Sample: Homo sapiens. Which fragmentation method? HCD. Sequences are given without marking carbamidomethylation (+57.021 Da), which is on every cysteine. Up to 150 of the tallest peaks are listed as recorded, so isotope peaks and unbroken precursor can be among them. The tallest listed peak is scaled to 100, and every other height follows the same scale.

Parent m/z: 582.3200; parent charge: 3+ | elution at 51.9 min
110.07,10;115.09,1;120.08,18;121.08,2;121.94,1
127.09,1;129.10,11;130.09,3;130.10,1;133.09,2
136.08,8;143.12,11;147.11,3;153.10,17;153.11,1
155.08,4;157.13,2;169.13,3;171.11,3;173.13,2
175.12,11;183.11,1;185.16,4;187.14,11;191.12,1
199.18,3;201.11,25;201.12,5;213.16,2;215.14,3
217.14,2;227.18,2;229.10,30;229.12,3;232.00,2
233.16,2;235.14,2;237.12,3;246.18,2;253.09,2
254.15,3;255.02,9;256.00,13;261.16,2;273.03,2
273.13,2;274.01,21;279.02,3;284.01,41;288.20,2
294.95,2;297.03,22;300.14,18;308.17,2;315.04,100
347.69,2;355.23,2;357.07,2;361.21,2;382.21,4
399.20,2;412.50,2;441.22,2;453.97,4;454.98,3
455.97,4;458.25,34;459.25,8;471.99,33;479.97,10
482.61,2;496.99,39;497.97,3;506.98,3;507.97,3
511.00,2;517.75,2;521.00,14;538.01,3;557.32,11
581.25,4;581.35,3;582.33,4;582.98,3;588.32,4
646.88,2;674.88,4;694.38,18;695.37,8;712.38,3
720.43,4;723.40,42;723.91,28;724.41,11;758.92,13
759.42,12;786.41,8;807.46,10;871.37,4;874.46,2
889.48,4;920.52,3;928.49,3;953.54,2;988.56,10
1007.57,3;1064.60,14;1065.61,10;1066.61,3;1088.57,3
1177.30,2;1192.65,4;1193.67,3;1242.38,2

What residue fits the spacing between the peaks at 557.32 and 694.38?
Here the gap is 137.06, a match for histidine (H) with its residue mass of 137.06.

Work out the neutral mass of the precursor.
In daltons, 1743.938, from (m/z − 1.00728) × 3.

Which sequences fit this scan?
PMAPGVQGSLLHVPWR
Reliability: 90%

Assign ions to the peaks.
110.07  imm. H
175.12  y1
201.11  a2
229.10  b2
254.15  int PGV
300.14  b3
347.69  y5 2+
382.21  int PGVQ
441.22  y3-NH3
458.25  y3
459.25  y3 iso1
482.61  y13 3+
557.32  y4
588.32  y10-NH3 2+
674.88  y12 2+
694.38  y5
723.40  y13 2+
723.91  y13 2+ iso1
724.41  y13 2+ iso2
758.92  y14 2+
759.42  y14 2+ iso1
807.46  y6
1007.57  y8
1064.60  y9
1065.61  y9 iso1
1066.61  y9 iso2
1192.65  y10